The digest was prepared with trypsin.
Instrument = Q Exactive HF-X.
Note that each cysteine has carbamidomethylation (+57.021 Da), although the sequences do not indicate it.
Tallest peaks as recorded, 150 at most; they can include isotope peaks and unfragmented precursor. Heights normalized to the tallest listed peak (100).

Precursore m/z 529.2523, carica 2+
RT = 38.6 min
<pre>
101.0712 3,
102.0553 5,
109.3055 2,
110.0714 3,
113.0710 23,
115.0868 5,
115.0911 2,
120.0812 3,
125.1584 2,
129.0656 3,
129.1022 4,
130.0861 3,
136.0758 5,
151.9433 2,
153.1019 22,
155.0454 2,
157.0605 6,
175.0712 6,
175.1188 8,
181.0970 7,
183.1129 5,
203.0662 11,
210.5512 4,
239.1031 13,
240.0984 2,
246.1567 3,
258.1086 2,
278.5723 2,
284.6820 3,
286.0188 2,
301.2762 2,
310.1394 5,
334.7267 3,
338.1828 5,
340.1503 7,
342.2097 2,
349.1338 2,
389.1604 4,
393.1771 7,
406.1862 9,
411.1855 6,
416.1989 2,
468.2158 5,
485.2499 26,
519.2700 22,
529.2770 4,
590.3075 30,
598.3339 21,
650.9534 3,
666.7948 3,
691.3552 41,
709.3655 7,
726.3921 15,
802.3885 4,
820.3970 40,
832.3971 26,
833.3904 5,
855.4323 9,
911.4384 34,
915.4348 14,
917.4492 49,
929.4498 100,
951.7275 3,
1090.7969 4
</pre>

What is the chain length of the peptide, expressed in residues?
A total of 8 residues.

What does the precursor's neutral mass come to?
1056.490 Da; that is (m/z − 1.00728) times 2.

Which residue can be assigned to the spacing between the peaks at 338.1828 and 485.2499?
A difference of 147.0671 is observed; it matches phenylalanine (F), residue mass 147.0684.

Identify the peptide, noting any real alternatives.
SDEQIFYR
Match confidence: confident
Other contenders: -

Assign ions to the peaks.
101.07: imm Q, 102.06: imm E, 120.08: imm F, 136.08: imm Y, 175.07: a2, 175.12: y1, 203.07: b2, 338.18: y2, 485.25: y3, 598.33: y4, 709.37: y5-NH3, 726.39: y5, 855.43: y6